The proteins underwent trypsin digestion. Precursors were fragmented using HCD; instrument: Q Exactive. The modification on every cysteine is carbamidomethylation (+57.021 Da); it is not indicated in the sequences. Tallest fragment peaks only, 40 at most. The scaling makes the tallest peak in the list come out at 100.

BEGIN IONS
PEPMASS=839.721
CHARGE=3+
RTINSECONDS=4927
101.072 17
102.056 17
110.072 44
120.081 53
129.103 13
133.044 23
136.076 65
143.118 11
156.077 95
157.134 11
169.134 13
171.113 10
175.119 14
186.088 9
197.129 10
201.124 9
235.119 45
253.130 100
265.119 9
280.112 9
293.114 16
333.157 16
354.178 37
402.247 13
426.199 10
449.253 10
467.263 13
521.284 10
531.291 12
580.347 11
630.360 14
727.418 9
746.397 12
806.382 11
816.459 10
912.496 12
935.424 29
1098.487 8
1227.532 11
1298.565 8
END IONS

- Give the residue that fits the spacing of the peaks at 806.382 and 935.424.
  The two peaks differ by 129.042; this matches glutamate (E), residue mass 129.043.

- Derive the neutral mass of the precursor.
  The calculation (m/z − 1.00728) × 3 returns 2516.141 Da.

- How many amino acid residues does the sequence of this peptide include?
  21 amino acid residues.

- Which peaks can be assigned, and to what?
  156.077 [y1]; 253.130 [y2]; 354.178 [y3]; 467.263 [y4]; 580.347 [y5]; 727.418 [y6]; 912.496 [y8]; 806.382 [b7]; 935.424 [b8]; 1098.487 [b9]; 1227.532 [b10]; 1298.565 [b11]; 235.119 [y2-H2O]; 449.253 [y4-H2O]; 521.284 [y9-H2O++]; 102.056 [a1]; 186.088 [int. GQ]; 265.119 [int. EY-CO]; 293.114 [int. EY]; 333.157 [int. FGQ]; 101.072 [imm Q]; 110.072 [imm H]; 120.081 [imm F]; 133.044 [imm C(cam)]; 136.076 [imm Y]

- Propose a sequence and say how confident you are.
  1. ERFGSTQEYEACFGQFILTPH [99%]

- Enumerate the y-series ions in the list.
  y1, y2, y3, y4, y5, y6 and y8.